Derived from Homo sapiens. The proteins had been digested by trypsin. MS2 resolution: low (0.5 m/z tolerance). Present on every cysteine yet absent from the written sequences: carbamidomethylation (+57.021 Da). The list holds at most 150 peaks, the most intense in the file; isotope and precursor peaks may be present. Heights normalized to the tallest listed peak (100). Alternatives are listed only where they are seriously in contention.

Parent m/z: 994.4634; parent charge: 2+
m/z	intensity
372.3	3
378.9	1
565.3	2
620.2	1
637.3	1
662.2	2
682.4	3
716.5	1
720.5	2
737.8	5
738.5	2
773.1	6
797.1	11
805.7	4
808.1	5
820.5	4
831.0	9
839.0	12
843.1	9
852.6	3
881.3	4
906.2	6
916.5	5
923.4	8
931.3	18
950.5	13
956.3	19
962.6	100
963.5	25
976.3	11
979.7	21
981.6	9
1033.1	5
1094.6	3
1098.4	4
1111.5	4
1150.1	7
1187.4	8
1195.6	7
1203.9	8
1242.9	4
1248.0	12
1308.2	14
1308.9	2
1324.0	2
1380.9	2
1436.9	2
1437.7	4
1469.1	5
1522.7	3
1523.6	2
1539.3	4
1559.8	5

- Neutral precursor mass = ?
  1986.912 Da; that is (m/z − 1.00728) times 2.

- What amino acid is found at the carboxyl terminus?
  Arginine, written R.

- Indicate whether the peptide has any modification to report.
  Yes, as follows: oxidation on M1 and oxidation on M2.

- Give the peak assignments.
  y8 (979.7) | y9 (1094.6) | y10 (1195.6) | y12 (1436.9) | b13 (1522.7) | y6-NH3 (720.5) | y8-NH3 (962.6) | b5-H2O (662.2) | y8-NH3 isotope (963.5) | b13 isotope (1523.6)

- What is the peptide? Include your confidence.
  1. M(ox)M(ox)QEQITDKNSLAYQR: 99%

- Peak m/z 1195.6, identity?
  The peak at m/z 1195.6 is assigned to y10, which represents the last 10 residues (TDKNSLAYQR), charge 1+.